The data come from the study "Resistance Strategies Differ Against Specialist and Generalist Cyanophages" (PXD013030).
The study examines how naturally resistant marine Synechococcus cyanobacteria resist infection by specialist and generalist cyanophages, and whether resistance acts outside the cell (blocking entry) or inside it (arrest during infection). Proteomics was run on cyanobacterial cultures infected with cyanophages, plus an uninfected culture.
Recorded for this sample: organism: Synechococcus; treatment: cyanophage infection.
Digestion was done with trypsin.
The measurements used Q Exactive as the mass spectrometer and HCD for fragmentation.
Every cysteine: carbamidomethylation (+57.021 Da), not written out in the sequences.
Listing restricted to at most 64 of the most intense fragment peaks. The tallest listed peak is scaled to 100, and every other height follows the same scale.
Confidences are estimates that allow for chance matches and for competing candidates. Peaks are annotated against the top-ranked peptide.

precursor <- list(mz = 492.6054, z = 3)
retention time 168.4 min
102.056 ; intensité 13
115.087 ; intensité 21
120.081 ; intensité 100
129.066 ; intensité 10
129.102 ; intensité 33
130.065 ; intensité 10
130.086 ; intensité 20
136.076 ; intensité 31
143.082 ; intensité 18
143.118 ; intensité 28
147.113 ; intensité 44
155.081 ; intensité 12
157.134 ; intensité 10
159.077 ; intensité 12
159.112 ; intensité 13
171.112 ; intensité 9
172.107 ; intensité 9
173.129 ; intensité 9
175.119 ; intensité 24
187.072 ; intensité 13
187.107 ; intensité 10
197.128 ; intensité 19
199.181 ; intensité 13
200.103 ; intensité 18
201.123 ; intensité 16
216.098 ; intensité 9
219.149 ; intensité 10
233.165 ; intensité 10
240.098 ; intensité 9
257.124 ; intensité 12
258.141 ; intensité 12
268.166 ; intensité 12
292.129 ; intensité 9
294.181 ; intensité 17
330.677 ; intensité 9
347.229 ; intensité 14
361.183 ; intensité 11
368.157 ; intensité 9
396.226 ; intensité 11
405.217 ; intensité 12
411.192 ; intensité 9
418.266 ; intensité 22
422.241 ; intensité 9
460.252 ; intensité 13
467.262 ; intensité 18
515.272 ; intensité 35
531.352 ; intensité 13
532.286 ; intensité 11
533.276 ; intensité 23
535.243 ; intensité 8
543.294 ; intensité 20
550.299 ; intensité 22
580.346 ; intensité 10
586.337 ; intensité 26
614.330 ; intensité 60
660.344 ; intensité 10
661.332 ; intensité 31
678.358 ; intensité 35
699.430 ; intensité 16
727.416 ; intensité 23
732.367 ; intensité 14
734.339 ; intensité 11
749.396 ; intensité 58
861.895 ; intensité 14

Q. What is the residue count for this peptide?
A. A total of 14 residues.

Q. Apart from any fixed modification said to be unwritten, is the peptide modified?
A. No.

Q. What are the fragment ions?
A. {"147.113": "y1", "294.181": "y2", "422.241": "y3", "550.299": "y4", "678.358": "y5", "749.396": "y6", "467.262": "y8 2+", "543.294": "b6", "614.330": "b7", "727.416": "b8", "129.102": "y1-H2O", "130.086": "y1-NH3", "405.217": "y3-NH3", "532.286": "y4-H2O", "533.276": "y4-NH3", "661.332": "y5-NH3", "732.367": "y6-NH3", "586.337": "a7", "115.087": "int(AA-CO)", "129.066": "int(GA)", "143.082": "int(AA)", "143.118": "int(GL-CO)", "155.081": "int(PG)", "171.112": "int(GL)", "172.107": "int(AQ-CO)", "200.103": "int(AQ)", "257.124": "int(QQ)", "268.166": "int(PGL)", "396.226": "int(PGLGA)", "120.081": "F immonium"}

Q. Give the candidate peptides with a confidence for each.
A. FPGLGAALAQQQFK (99%)